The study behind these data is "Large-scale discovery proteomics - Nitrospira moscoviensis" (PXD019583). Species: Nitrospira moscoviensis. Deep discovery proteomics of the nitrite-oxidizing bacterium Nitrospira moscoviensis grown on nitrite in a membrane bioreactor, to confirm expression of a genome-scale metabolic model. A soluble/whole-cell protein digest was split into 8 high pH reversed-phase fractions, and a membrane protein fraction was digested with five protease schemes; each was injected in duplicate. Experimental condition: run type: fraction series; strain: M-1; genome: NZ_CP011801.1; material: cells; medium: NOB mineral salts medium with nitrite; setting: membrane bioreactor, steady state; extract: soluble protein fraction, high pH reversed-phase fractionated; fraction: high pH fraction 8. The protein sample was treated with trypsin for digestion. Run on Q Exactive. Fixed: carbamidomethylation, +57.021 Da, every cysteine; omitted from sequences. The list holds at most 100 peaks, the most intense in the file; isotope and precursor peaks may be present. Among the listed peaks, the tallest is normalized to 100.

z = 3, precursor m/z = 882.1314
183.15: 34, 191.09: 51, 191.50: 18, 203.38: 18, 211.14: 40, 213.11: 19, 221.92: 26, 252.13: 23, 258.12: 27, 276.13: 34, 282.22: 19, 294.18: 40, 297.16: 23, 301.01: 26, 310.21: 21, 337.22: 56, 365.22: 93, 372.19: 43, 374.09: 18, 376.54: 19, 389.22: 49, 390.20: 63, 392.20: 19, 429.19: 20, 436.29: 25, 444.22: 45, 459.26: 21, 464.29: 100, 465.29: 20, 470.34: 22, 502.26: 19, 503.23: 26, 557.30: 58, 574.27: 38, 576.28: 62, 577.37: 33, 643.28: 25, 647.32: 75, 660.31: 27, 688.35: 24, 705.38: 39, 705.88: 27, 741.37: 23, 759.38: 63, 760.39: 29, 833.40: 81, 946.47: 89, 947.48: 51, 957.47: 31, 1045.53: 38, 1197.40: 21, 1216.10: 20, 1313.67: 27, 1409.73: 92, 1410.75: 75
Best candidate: QFLMASVPTIFPGPLVLWAWNEK, fairly high
Calculated mass: 2643.3923 Da; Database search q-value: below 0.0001; Organism: Nitrospira moscoviensis
Labelled peaks: 464.29 int(PGPLV); 365.22 int(PGPL); 1409.73 y12; 946.47 y7; 833.40 y6; 647.32 y5; 1410.75 y12 M+1; 390.20 y3; 759.38 b7-H2O; 576.28 y4; 947.48 y7 M+1; 389.22 b3; 372.19 b3-NH3; 211.14 int(PL); 705.38 y12^2+; 1045.53 y8; 574.27 b5-NH3; 276.13 b2; 183.15 int(PL-CO); 577.37 int(PGPLVL); 957.47 b9-H2O; 760.39 b7-H2O M+1; 258.12 b2-H2O; 705.88 y12^2+ M+1; 660.31 b6-H2O; 503.23 b4-NH3; 252.13 int(PGP); 459.26 int(PTIF); 310.21 int(PLV); 465.29 int(PGPLV) M+1; 502.26 b4-H2O; 392.20 int(FLM)